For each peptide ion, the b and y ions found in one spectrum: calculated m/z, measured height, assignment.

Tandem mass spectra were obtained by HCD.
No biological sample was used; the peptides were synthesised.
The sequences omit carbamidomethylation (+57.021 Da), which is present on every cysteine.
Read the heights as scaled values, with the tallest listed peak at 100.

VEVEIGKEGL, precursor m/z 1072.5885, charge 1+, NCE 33
<peaks>
941.494,12 "b9"
884.472,32 "b8"
745.409,9 "y7"
616.366,27 "y6"
570.313,9 "b5"
503.282,60 "y5"
457.229,75 "b4"
446.261,30 "y4"
328.187,44 "b3"
229.118,100 "b2"
</peaks>

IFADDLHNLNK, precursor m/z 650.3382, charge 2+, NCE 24
<peaks>
1186.585,13 "y10"
1153.564,8 "b10"
1039.521,100 "b9"
1039.517,100 "y9"
968.480,24 "y8"
926.437,7 "b8"
853.453,14 "y7"
812.394,8 "b7"
738.426,10 "y6"
675.335,3 "b6"
625.342,20 "y5"
593.796,88 "y10²⁺"
577.285,1 "b10²⁺"
562.251,7 "b5"
520.264,53 "b9²⁺"
520.262,53 "y9²⁺"
488.283,16 "y4"
484.743,6 "y8²⁺"
447.224,6 "b4"
427.230,2 "y7²⁺"
374.240,5 "y3"
332.197,11 "b3"
261.160,59 "b2"
261.156,59 "y2"
147.113,10 "y1"
</peaks>

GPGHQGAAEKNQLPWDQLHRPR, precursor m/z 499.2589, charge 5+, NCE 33
<peaks>
933.454,2 "b10"
805.359,3 "b9"
780.413,4 "y12²⁺"
715.375,2 "y18³⁺"
693.350,3 "b14²⁺"
676.316,3 "b8"
672.689,3 "y17³⁺"
659.362,5 "y10²⁺"
644.823,5 "b13²⁺"
630.003,2 "y15³⁺"
605.279,2 "b7"
602.820,100 "y9²⁺"
588.281,16 "b12²⁺"
554.294,18 "y8²⁺"
524.252,5 "b11²⁺"
467.230,5 "b10²⁺"
461.254,10 "y7²⁺"
403.741,12 "y6²⁺"
402.216,11 "y9³⁺"
349.162,2 "b4"
338.662,1 "b8²⁺"
303.143,2 "b7²⁺"
272.172,6 "y2"
267.625,1 "b6²⁺"
239.114,2 "b5²⁺"
212.103,2 "b3"
175.119,6 "y1"
155.081,8 "b2"
</peaks>

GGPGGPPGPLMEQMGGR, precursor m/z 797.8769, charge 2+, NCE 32
<peaks>
1383.651,8 "y14"
1326.629,6 "y13"
1269.608,24 "y12"
1175.551,1 "b13"
1172.555,50 "y11"
1075.502,17 "y10"
1018.481,19 "y9"
921.428,2 "y8"
808.344,6 "y7"
769.366,2 "y16²⁺"
740.855,16 "y15²⁺"
677.304,8 "y6"
663.818,6 "y13²⁺"
635.308,100 "y12²⁺"
586.781,18 "y11²⁺"
577.273,3 "b8"
548.261,5 "y5"
538.255,1 "y10²⁺"
520.251,2 "b7"
509.744,4 "y9²⁺"
423.199,8 "b6"
420.202,3 "y4"
326.146,14 "b5"
289.162,4 "y3"
269.124,4 "b4"
232.140,1 "y2"
212.103,6 "b3"
175.119,2 "y1"
</peaks>

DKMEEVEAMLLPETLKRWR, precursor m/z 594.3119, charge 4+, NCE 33
<peaks>
1176.527,3 "b10"
1063.443,4 "b9"
932.403,11 "b8"
861.366,7 "b7"
821.958,11 "y13²⁺"
757.437,29 "y12²⁺"
732.323,10 "b6"
721.919,27 "y11²⁺"
656.398,55 "y10²⁺"
633.255,11 "b5"
599.856,48 "y9²⁺"
543.314,100 "y8²⁺"
504.212,2 "b4"
494.788,4 "y7²⁺"
466.705,3 "b8²⁺"
431.187,3 "b7²⁺"
430.267,5 "y6²⁺"
362.545,8 "y8³⁺"
244.129,2 "b2"
175.119,13 "y1"
</peaks>

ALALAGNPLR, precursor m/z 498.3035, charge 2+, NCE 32
<peaks>
924.562,1 "y9"
811.478,57 "y8"
740.441,40 "y7"
627.357,100 "y6"
556.320,64 "y5"
499.299,6 "y4"
497.308,1 "b6"
440.287,1 "b5"
406.243,1 "y8²⁺"
385.256,13 "y3"
370.724,3 "y7²⁺"
369.250,6 "b4"
314.182,1 "y6²⁺"
288.203,1 "y2"
256.166,73 "b3"
185.128,93 "b2"
175.119,8 "y1"
</peaks>

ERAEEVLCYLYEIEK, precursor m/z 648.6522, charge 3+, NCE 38
<peaks>
1150.520,3 "b9"
1117.523,9 "y8"
987.456,16 "b8"
957.493,24 "y7"
827.426,43 "b7"
794.429,23 "y6"
714.342,81 "b6"
681.345,38 "y5"
615.273,100 "b5"
518.282,20 "y4"
486.231,14 "b4"
414.217,3 "b7²⁺"
389.239,25 "y3"
286.151,2 "b2"
276.155,17 "y2"
147.113,32 "y1"
</peaks>

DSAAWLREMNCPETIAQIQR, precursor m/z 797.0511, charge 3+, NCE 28
<peaks>
1334.562,32 "b11"
1215.615,7 "y10"
1174.531,32 "b10"
1094.043,7 "y18²⁺"
1060.488,23 "b9"
1058.525,33 "y17²⁺"
1055.584,100 "y9"
1023.006,56 "y16²⁺"
958.532,21 "y8"
929.967,48 "y15²⁺"
929.448,17 "b8"
873.425,37 "y14²⁺"
831.356,5 "b14²⁺"
829.489,68 "y7"
800.405,15 "b7"
728.441,49 "y6"
667.784,27 "b11²⁺"
644.304,14 "b6"
615.357,95 "y5"
608.311,22 "y10²⁺"
587.769,4 "b10²⁺"
544.320,35 "y4"
531.220,23 "b5"
528.296,70 "y9²⁺"
416.262,22 "y3"
415.248,3 "y7²⁺"
345.140,42 "b4"
303.178,18 "y2"
274.103,33 "b3"
203.066,13 "b2"
175.119,27 "y1"
</peaks>

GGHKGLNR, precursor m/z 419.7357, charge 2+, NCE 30
<peaks>
724.421,1 "y6"
664.353,1 "b7"
587.362,84 "y5"
550.310,3 "b6"
459.267,100 "y4"
437.226,2 "b5"
391.225,10 "y7²⁺"
380.204,10 "b4"
362.714,49 "y6²⁺"
294.185,3 "y5²⁺"
289.162,3 "y2"
252.109,42 "b3"
175.119,23 "y1"
115.050,1 "b2"
</peaks>